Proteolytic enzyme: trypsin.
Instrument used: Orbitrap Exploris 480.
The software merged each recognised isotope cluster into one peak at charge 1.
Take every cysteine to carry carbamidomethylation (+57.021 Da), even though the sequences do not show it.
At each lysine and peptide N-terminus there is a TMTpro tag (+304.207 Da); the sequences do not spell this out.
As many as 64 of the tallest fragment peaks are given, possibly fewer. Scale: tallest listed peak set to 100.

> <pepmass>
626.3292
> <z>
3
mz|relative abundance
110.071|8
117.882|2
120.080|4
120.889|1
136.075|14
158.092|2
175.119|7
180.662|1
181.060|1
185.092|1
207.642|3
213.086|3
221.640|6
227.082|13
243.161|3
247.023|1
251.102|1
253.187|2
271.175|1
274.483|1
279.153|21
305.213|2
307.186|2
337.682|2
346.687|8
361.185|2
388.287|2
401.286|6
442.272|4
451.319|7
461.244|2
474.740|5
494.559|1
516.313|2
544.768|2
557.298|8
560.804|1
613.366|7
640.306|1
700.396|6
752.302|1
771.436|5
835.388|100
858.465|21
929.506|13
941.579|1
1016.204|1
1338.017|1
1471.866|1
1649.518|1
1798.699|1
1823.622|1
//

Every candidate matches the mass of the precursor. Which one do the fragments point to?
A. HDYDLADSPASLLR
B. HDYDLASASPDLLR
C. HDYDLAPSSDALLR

HDYDLASASPDLLR, listed as B. Tally of matched b and y ions: 10 for A, 15 for B and 10 for C.

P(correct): 0.99
Peak annotations:
imm. H: 110.071
imm. Y: 136.075
y1-NH3: 158.092
y1: 175.119
int(SP): 185.092
int(PD): 213.086
b1++: 221.640
y2-NH3: 271.175
b2++: 279.153
tag ion: 305.213
y5++: 307.186
y3: 401.286
b1: 442.272
b5++: 474.740
y4: 516.313
b7-H2O++: 544.768
b2: 557.298
y5: 613.366
y6: 700.396
y7: 771.436
b4: 835.388
y8: 858.465
y9: 929.506